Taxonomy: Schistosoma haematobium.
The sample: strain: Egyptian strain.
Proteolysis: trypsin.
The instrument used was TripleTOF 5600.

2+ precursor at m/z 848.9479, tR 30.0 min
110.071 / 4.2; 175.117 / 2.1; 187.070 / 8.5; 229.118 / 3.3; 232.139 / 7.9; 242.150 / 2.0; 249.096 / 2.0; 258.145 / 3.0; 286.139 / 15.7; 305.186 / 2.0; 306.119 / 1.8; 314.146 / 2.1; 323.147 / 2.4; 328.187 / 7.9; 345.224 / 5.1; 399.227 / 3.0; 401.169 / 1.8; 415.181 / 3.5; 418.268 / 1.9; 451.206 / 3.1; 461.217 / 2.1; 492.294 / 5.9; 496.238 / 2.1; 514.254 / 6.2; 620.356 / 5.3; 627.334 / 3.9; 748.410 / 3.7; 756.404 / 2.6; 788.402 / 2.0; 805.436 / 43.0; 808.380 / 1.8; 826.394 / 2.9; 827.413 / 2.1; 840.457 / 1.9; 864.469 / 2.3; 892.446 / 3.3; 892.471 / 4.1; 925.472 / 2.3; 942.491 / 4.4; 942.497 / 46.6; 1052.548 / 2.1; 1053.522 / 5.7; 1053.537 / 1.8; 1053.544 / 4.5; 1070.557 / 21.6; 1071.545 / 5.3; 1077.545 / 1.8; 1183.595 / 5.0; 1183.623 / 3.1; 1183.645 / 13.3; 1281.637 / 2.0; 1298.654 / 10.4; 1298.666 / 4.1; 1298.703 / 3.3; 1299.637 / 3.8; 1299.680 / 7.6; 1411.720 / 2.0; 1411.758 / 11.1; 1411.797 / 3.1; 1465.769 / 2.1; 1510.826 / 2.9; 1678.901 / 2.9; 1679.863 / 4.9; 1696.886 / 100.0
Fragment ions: y1 +R at 175.117, y2 +G at 232.139, y3 +I at 345.224, y4 +F at 492.294, y5 +Q at 620.356, y6 +Q at 748.410, y7 +G at 805.436, y8 +H at 942.491, y9 +Q at 1070.557, y10 +L at 1183.623, y11 +D at 1298.654, y12 +L at 1411.758, y13 +V at 1510.826, b2 +GE at 187.070, b3 +V at 286.139, b4 +L at 399.227, b5 +D at 514.254, b6 +L at 627.334, b8 +QH at 892.446, b10 +GQ at 1077.545, b13 +QFI at 1465.769, y7-NH3 at 788.402, y8-NH3 at 925.472, y9-NH3 at 1053.522, y11-NH3 at 1281.637, b5-H2O at 496.238, a3 at 258.145, prec at 1696.886, EV internal at 229.118, LQ internal at 242.150, GQQ internal at 314.146, QHG internal at 323.147, VLD internal at 328.187, QHGQ internal at 451.206, GQQF internal at 461.217, Imm-H at 110.071
Sequence: GEVLDLQHGQQFIGR
ID confidence: 99%
Modifications: none
Mass error: +7.1 ppm
Explained intensity: 69%
Cleavages seen: 13 of 14
Residues the ladder does not order: G1-E2